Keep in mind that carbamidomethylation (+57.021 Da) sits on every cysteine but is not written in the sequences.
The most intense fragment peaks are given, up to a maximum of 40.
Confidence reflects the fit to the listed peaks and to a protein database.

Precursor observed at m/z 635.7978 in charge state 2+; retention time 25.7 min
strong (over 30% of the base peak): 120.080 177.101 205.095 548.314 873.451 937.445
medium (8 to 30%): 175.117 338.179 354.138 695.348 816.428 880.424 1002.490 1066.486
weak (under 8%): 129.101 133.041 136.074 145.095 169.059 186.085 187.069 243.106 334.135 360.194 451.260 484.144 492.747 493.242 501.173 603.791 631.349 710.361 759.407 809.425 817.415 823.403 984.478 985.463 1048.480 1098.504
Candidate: GFEGGQM(ox)PLYR
Chance of being right: 0.99
Elemental formula: C56H83N15O17S
Theoretical neutral mass: 1269.5812 Da
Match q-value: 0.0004
Residues whose order the peaks leave open: G1-F2
Fragment annotation: imm. F at 120.08 | imm. Y at 136.07 | int(EG-H2O) at 169.06 | y1 at 175.12 | a2 at 177.10 | int(GQ) at 186.09 | int(EG) at 187.07 | b2 at 205.10 | int(GGQ) at 243.11 | b3 at 334.14 | y2 at 338.18 | y3 at 451.26 | y4 at 548.31 | precursor-CH4SO^2+ at 603.79 | y5-CH4SO at 631.35 | y5 at 695.35 | y6-CH4SO at 759.41 | y7-CH4SO at 816.43 | y6 at 823.40 | y8-CH4SO at 873.45 | y7 at 880.42 | y8 at 937.45 | y9-CH4SO at 1002.49 | y9-H2O at 1048.48 | y9 at 1066.49

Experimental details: Digestion enzyme: trypsin. MS/MS on Orbitrap Exploris 480, fragmentation by HCD.